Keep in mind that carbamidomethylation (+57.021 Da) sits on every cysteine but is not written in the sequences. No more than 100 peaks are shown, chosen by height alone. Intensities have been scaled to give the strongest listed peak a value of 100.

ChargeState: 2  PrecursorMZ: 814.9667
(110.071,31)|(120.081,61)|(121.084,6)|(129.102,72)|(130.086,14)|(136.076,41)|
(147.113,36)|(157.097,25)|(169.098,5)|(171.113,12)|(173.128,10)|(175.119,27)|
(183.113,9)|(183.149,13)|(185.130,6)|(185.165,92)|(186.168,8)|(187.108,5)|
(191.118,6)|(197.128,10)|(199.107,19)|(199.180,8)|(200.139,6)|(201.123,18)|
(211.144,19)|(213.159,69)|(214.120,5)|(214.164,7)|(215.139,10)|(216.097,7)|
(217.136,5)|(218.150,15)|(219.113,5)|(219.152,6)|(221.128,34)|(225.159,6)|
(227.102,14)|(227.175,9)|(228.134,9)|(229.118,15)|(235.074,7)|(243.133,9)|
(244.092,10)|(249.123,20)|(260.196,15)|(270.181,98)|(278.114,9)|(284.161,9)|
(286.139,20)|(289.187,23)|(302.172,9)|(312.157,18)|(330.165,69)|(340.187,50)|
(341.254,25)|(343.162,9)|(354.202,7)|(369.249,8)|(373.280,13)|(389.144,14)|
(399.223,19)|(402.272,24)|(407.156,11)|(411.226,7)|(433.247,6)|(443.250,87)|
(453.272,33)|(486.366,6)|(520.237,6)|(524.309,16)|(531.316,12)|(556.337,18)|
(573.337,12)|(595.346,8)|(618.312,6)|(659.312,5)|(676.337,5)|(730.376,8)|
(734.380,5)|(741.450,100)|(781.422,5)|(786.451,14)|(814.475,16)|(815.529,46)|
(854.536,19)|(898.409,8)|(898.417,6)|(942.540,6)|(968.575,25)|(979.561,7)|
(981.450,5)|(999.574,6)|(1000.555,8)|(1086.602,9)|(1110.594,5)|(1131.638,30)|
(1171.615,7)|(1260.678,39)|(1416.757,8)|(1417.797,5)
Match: VLGVEYNLPLEIAAK [99%]
Modifications: none
Chemical formula: C76H125N17O22
Precursor error: +0.2 ppm
Stretches of unproven order: V1-L2, P9-L10
Annotation:
- y7, 741.450
- b3, 270.181
- a2, 185.165
- y1-H2O, 129.102
- b2, 213.159
- internal PLE, 340.187
- imm Y, 136.076
- y11, 1260.678
- y1, 147.113
- internal LPLE, 453.272
- y10, 1131.638
- a4, 341.254
- y9, 968.575
- y4, 402.272
- y3, 289.187
- internal GVE, 286.139
- internal LGVE, 399.223
- y8, 854.536
- y2-NH3, 201.123
- internal PLEIA, 524.309
- y2, 218.150
- y1-NH3, 130.086
- internal EYN-H2O, 389.144
- y5, 531.316
- internal EYN, 407.156
- a2 iso1, 186.168
- b4, 369.249
- internal PLEIAA, 595.346
- b2 iso1, 214.164
- internal EYNL, 520.237
- y2-H2O, 200.139
- y2 iso1, 219.152

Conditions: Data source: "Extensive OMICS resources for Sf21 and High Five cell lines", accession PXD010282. Species in the dataset: Spodoptera frugiperda and Trichoplusia ni. Sample details: strain: Sf21; material: cells; extract: tryptic peptides, high pH reversed-phase prefractionated; method: MaxQuant Andromeda peak list, HCD FTMS. The protease used was trypsin. Peaks come from MaxQuant's processed lists, in which most multiply charged fragments are given as 1+.